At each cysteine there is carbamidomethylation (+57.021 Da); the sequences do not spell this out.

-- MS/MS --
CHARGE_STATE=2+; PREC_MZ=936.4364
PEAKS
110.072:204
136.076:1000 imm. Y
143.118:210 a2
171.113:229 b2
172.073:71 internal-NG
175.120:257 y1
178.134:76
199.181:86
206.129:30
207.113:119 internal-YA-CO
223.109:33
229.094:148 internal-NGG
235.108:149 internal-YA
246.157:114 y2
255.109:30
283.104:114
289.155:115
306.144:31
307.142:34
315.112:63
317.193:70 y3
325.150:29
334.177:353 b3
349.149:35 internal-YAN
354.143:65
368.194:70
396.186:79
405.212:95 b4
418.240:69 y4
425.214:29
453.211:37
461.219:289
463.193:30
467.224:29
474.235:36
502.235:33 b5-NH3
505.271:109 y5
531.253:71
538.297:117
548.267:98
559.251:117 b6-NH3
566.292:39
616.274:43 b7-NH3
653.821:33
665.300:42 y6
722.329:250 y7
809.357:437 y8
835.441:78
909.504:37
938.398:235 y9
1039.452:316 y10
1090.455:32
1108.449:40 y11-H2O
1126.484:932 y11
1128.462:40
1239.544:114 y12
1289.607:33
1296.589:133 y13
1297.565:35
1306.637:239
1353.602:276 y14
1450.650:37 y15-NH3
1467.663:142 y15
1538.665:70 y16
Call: AVYANGGISTESGCSTAAR [very strong, 99%]
Formula: C75H122N24O30S; Calculated mass: 1870.8479 Da; Error: +5.5 ppm; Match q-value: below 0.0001; Residues the ladder does not order: A1-V2

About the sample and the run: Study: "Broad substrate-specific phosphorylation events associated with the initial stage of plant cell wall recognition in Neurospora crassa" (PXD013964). The sample derives from Neurospora crassa. Sample conditions: strain: FGSC 2489; genotype: wild type; medium: Vogel's salts, pre-grown on 2% sucrose; treatment: D-xylose; dose: 2 mM; time: 2 minute. The peptides result from digestion with trypsin. Acquisition instrument: Q Exactive.